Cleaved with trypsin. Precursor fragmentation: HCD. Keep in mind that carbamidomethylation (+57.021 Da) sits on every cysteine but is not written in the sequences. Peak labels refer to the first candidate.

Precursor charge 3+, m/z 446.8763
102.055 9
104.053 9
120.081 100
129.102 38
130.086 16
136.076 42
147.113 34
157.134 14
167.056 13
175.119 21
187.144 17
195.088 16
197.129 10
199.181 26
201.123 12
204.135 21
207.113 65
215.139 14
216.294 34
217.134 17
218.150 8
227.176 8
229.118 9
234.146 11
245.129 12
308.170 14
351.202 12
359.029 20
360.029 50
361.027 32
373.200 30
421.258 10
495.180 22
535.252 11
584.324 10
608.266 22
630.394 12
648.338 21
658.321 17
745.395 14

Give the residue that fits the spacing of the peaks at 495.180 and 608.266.
Difference 113.086, in line with leucine or isoleucine (L/I) (residue mass 113.084).

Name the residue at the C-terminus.
R, that is, arginine.

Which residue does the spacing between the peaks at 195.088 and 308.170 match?
It works out to 113.082, which fits leucine or isoleucine (L/I) (residue mass 113.084).

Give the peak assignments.
175.12 (y1 +R); 495.18 (y3 +CC); 608.27 (y4 +L); 195.09 (b2 +GH); 308.17 (b3 +L); 421.26 (b4 +L); 584.32 (b5 +Y); 104.05 (immonium M); 136.08 (immonium Y)

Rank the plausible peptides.
#1 GHLLYM[Oxidation]LCCR (prob. 0.99)

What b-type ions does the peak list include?
b2, b3, b4 and b5.

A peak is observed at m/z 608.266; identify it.
For m/z 608.266, the assignment is y4: the last 4 residues (LCCR), charge 1+.

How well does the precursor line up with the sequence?
Referenced to the computed m/z of 446.8754, the error is +2.1 ppm.